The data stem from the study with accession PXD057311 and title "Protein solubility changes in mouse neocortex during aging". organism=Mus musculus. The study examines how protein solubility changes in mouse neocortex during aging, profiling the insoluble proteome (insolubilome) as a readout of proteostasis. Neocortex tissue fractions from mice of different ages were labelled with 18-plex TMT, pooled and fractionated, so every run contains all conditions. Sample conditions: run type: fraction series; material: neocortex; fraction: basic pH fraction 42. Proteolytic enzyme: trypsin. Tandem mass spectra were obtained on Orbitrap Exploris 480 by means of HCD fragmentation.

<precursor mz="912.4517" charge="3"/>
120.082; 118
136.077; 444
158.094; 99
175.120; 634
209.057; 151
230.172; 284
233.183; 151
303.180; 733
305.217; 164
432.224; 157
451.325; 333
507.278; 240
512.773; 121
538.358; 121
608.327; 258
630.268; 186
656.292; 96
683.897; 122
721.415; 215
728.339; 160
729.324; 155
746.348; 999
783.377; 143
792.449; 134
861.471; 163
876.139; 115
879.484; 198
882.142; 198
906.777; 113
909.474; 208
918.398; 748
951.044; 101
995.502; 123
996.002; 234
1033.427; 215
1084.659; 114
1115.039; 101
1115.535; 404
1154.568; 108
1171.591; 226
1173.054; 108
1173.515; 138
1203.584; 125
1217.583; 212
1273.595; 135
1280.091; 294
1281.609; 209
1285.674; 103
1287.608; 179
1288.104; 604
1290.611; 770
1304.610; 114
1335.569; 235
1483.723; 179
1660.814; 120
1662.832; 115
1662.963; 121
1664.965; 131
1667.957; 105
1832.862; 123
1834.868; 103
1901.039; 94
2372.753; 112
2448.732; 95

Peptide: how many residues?
21 residues.

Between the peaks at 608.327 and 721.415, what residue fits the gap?
The gap comes to 113.088. The residue that fits is leucine or isoleucine (L/I), residue mass 113.084.

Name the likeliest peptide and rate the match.
[+304.2071]-SDTIASYELVYRDGDQGEEQR (very strong, 99%)

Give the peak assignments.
{"746.35": "y6", "918.40": "y8", "303.18": "y2", "175.12": "y1", "136.08": "imm(Y)", "608.33": "b3", "507.28": "b2", "1335.57": "y11-NH3", "996.00": "b15++ 13C", "1171.59": "b8", "721.42": "b4", "1033.43": "y9", "909.47": "b13++", "879.48": "b6", "305.22": "intact tag", "861.47": "b6-H2O", "728.34": "y6-H2O", "432.22": "y3", "729.32": "y6-NH3", "792.45": "b5", "995.50": "b15++", "906.78": "precursor-NH3+++", "1115.04": "y19++", "158.09": "y1-NH3"}

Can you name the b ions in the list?
b2, b3, b4, b5, b6, b8, b13 and b15.

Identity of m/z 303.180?
You are looking at y2 at m/z 303.180, which corresponds to the last 2 residues (QR), charge 1+.

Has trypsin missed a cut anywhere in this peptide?
n = 1; after R12.